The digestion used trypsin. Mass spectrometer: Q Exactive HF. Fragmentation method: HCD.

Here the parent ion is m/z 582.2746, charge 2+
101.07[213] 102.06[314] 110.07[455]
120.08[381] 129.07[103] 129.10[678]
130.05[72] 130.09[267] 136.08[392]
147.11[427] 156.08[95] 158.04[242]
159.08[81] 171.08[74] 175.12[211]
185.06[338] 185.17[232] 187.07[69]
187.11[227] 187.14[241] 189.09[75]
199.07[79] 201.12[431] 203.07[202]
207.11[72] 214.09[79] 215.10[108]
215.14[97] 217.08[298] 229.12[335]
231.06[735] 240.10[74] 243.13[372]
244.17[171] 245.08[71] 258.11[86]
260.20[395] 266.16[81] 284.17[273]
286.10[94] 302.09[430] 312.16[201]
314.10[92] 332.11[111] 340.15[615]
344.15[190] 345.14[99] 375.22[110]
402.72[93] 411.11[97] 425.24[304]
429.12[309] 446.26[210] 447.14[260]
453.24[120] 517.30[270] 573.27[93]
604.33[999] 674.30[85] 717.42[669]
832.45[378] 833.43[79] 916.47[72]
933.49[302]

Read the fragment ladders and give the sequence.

The 2+ precursor at m/z 582.2746 corresponds to a neutral mass of 1162.535 Da.

y fragments, read from the C-terminus, starting with one water and one proton (19.018):
y1 147.11: +128.09 = K
y2 260.20: +113.09 = L/I
y3 375.22: +115.02 = D
y4 446.26: +71.04 = A
y5 517.30: +71.04 = A
y6 604.33: +87.03 = S
y7 717.42: +113.09 = L/I
y8 832.45: +115.03 = D
y9 933.49: +101.04 = T
Delta (MH+ - last y): 230.05 = tentatively D + D

Take a proton (1.007) as the start and read the b series from the N-terminus:
b2 231.06: +230.05 = tentatively D + D
b3 332.11: +101.05 = T
b4 447.14: +115.03 = D

These steps get as far as [gap 230.05]TDLSAADLK, leaving the gaps open. Leu and Ile weigh the same, so both are written L.

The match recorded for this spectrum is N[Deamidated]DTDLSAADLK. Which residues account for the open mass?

N[Deamidated]D accounts for the 230.05 gap (calc. 230.054).
Calculated mass 1162.535 Da; observed 1162.535 Da.

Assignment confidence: high, 98%
Peak labels: 147.11 = y1 | 260.20 = y2 | 375.22 = y3 | 446.26 = y4 | 517.30 = y5 | 604.33 = y6 | 717.42 = y7 | 832.45 = y8 | 933.49 = y9 | 231.06 = b2 | 332.11 = b3 | 447.14 = b4 | 129.10 = y1-H2O | 130.09 = y1-NH3 | 916.47 = y9-NH3 | 314.10 = b3-H2O | 429.12 = b4-H2O | 203.07 = a2 | 573.27 = precursor-H2O++ | 258.11 = internal AAD | 345.14 = internal SAAD